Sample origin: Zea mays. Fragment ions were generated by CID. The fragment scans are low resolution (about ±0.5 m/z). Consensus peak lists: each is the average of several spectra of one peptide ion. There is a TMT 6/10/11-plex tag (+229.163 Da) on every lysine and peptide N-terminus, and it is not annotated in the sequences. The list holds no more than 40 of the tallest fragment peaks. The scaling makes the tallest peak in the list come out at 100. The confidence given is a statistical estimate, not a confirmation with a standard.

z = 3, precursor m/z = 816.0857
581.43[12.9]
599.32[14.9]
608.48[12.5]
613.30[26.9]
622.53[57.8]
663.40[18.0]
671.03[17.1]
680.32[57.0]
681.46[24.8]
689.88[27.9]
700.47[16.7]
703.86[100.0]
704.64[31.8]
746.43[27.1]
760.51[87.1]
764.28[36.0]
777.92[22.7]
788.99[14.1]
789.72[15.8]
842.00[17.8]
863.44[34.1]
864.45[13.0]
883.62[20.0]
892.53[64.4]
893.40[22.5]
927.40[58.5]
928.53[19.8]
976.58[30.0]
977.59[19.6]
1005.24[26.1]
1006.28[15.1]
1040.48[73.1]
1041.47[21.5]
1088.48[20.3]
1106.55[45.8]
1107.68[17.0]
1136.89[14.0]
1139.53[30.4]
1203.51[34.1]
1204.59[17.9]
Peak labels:
b9-H2O²⁺: 613.30
b9²⁺: 622.53
y5: 663.40
y10²⁺: 671.03
b4: 680.32
b4 isotope: 681.46
b10²⁺: 703.86
b11²⁺: 760.51
y6: 764.28
y12²⁺: 777.92
b12²⁺: 842.00
b13-H2O²⁺ or y14²⁺: 883.62
b13²⁺: 892.53
y7: 927.40
y7 isotope: 928.53
y8: 1040.48
y8 isotope: 1041.47
b8-H2O: 1088.48
b8: 1106.55
b8 isotope: 1107.68
y9: 1203.51
y9 isotope: 1204.59
Best match: FGFVPDLTHYLYTNNM(ox)LR
Confidence: 99%
Lower-ranked matches: -
Modified residues: oxidation on M16; Calculated mass: 2445.2354 Da; Intensity explained: 69%; Bonds covered: 8 of 17; Order not fixed by the main ion series: F1-V4, P5-D6, L7-T8, N14-R18